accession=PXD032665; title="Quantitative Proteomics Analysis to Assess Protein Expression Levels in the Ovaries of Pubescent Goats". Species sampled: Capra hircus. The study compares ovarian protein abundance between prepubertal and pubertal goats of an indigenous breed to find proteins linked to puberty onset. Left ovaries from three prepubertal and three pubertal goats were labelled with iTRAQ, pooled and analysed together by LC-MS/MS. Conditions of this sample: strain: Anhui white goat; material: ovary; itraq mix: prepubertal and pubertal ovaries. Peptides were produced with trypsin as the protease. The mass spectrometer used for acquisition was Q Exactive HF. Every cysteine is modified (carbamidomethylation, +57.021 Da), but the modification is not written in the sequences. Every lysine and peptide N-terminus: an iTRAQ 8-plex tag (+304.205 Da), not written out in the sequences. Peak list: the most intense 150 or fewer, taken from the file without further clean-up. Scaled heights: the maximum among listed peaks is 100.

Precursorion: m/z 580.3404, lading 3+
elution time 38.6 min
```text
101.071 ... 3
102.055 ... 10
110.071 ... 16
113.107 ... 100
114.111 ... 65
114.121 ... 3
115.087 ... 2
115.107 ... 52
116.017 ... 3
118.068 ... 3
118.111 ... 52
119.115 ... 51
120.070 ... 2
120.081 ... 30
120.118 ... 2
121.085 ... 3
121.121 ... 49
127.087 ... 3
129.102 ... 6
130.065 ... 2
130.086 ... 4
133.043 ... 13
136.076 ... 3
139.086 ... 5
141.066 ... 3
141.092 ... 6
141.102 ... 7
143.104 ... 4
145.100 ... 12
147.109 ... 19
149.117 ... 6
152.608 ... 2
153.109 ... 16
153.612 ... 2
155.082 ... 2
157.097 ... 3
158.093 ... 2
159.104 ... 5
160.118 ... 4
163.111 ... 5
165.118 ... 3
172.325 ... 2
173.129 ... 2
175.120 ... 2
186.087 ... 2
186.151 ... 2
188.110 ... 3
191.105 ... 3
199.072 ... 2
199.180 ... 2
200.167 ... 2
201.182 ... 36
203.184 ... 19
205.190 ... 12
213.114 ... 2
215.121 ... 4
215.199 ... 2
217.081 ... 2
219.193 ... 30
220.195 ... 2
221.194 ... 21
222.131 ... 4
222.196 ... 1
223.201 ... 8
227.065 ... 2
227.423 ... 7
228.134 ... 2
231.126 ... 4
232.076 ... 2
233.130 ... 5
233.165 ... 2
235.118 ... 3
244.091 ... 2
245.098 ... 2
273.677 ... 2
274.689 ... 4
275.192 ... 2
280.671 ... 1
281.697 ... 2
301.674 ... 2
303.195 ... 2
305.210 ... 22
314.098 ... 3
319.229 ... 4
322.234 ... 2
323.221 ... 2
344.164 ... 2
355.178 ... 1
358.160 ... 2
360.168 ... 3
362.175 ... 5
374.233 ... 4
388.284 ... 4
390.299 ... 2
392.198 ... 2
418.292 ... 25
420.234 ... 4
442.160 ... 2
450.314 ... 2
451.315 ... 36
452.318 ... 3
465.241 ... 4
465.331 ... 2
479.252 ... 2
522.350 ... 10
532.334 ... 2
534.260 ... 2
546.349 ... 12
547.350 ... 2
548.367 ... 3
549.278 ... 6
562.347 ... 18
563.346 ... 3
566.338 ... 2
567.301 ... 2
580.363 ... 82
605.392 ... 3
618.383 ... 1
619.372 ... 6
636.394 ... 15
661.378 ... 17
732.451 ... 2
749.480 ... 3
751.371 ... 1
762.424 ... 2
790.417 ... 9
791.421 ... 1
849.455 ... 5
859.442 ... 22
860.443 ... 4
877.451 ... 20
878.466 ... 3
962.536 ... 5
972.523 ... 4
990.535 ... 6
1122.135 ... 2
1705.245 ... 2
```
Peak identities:
m/z 451.315: y(1)
m/z 522.350: y(2)
m/z 636.394: y(3)
m/z 749.480: y(4)
m/z 418.292: b(1)
m/z 546.349: b(2)
m/z 661.378: b(3)
m/z 790.417: b(4)
m/z 877.451: b(5)
m/z 990.535: b(6)
m/z 618.383: y(3)-H2O
m/z 619.372: y(3)-NH3
m/z 732.451: y(4)-NH3
m/z 859.442: b(5)-H2O
m/z 972.523: b(6)-H2O
m/z 390.299: a(1)
m/z 762.424: a(4)
m/z 849.455: a(5)
m/z 962.536: a(6)
m/z 101.071: imm(Q)
m/z 102.055: imm(E)
m/z 305.210: cleaved tag
m/z 113.107: tag reporter
m/z 114.111: tag reporter
m/z 114.121: tag reporter
m/z 115.107: tag reporter
m/z 118.111: tag reporter
m/z 119.115: tag reporter
m/z 120.118: tag reporter
m/z 121.121: tag reporter
m/z 452.318: y(1) iso1
m/z 547.350: b(2) iso1
m/z 791.421: b(4) iso1
m/z 860.443: b(5)-H2O iso1
Top hit: IQDESLINAK
Match confidence: 99%
Modified residues: only the fixed ones
Theoretical neutral mass: 1738.0086 Da
Error: -5.3 ppm
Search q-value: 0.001
Precursor neutral mass: 1737.999 Da
Order not shown by the fragments: none